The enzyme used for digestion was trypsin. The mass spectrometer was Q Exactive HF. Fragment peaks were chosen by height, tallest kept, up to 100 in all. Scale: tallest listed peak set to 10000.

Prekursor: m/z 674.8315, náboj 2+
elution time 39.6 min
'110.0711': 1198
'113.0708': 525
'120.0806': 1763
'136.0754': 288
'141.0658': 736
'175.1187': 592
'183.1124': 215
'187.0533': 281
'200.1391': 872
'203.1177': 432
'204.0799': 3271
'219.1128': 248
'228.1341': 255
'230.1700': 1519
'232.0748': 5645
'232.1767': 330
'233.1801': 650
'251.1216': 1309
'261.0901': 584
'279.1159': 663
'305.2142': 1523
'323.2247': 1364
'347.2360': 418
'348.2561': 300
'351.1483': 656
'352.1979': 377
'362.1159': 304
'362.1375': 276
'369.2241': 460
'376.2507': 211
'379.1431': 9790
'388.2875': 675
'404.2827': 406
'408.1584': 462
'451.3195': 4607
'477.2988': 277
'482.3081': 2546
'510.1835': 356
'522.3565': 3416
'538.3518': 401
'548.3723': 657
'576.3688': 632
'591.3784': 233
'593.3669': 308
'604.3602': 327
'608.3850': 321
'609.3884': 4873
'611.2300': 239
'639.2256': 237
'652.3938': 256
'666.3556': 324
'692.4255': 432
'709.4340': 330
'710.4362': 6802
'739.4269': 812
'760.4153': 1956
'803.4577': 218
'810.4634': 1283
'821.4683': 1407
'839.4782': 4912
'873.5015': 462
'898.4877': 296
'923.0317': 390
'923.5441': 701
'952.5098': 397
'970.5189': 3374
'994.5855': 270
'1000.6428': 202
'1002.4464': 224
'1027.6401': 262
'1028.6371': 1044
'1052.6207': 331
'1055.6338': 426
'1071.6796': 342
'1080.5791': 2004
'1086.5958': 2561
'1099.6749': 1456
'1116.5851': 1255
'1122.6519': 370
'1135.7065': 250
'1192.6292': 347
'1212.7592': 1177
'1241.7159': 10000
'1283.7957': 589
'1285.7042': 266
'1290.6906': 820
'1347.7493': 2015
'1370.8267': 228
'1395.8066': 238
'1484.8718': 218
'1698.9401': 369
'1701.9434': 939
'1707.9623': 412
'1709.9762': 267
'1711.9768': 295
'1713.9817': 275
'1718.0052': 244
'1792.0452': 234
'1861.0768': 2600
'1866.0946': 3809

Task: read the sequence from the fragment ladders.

The precursor at m/z 674.8315, charge 2+, has a neutral mass of 1347.648 Da.

y series, reading in from the C-terminus, initial value water plus a proton (19.018):
y1 451.3195: +432.3017 = K(+304.21)
y2 522.3565: +71.0370 = A
y3 609.3884: +87.0319 = S
y4 710.4362: +101.0478 = T
y5 839.4782: +129.0420 = E
y6 970.5189: +131.0407 = M
From the last y ion to the whole peptide (MH+): 378.14 = an unresolved gap

b ladder, read from the N-terminal end, beginning with a proton (1.007):
b2 232.0748: +231.0675 = a gap (could be A + C(+57.02), in either order)
b3 379.1431: +147.0683 = F
b4 510.1835: +131.0404 = M
b5 639.2256: +129.0421 = E

Combined: <gap 231.0675>FMETSAK[TMTpro]. These steps give only the mass of each gap.

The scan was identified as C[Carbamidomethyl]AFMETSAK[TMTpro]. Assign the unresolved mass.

C[Carbamidomethyl]A weighs 231.068, for the gap of 231.0675.
Calculated mass 1347.649 Da; observed 1347.648 Da.

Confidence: confident, 99%
Identified fragments: 451.3195: y(1); 522.3565: y(2); 609.3884: y(3); 710.4362: y(4); 839.4782: y(5); 970.5189: y(6); 232.0748: b(2); 379.1431: b(3); 510.1835: b(4); 639.2256: b(5); 591.3784: y(3)-18; 692.4255: y(4)-18; 821.4683: y(5)-18; 952.5098: y(6)-18; 204.0799: a(2); 351.1483: a(3); 611.2300: a(5); 219.1128: AF internal; 251.1216: FM-28 internal; 261.0901: ME internal; 279.1159: FM internal; 362.1375: MET internal; 408.1584: FME internal; 120.0806: imm(F); 305.2142: intact tag